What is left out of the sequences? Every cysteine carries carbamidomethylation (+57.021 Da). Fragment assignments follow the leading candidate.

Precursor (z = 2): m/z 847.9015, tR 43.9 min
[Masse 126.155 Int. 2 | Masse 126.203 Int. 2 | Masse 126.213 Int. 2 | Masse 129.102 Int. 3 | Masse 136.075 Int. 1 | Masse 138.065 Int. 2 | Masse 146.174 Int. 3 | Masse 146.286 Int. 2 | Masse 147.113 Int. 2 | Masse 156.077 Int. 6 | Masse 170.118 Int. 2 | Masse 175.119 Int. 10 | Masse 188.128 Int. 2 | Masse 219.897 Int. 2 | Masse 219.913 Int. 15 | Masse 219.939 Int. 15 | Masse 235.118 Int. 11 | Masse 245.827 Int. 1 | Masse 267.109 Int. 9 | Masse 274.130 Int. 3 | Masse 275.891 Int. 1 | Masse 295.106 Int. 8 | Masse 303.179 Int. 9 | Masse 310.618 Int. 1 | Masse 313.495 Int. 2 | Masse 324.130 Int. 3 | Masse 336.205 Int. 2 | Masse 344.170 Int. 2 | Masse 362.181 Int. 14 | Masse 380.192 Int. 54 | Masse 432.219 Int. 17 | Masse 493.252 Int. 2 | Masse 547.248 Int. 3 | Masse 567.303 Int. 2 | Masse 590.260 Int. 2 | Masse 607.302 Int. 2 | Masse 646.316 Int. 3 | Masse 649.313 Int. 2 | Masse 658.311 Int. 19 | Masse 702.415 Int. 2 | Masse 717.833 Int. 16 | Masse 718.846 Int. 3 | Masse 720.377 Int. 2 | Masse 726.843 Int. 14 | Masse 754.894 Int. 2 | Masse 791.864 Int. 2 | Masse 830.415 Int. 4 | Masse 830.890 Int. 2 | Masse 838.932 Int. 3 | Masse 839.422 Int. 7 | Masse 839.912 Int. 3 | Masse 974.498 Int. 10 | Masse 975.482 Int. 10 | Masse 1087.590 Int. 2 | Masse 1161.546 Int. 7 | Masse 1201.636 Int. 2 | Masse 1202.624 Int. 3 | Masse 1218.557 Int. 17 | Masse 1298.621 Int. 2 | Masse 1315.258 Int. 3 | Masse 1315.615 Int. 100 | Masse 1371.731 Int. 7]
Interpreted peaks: 175.119 (y(1) +R) | 303.179 (y(3) +AG) | 432.219 (y(4) +E) | 547.248 (y(5) +D) | 646.316 (y(6) +V) | 975.482 (y(9) +ESL) | 1161.546 (y(11) +GE) | 1218.557 (y(12) +G) | 1315.615 (y(13) +P) | 658.311 (y(13)++) | 726.843 (y(14)++ +H) | 380.192 (b(3) +LEH) | 649.313 (y(13)-H2O++) | 717.833 (y(14)-H2O++) | 362.181 (b(3)-H2O) | 235.118 (internal HP) | 267.109 (internal EH)
Peptide candidates:
1) LEHPGGEESLVDEAGR | very high, 99%
Mods: none
Error: -1.4 ppm
Bonds covered: 10 of 15
Residues the ladder does not order: L1-E2, G6-E7, E8-L10, A14-G15

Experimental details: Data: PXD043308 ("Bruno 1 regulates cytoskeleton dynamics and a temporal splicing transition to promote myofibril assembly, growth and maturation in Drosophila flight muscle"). Species sampled: Drosophila melanogaster. Experimental condition: material: flight muscle. Proteins were subjected to digestion with trypsin. Spectra from Q Exactive HF, fragmentation method HCD.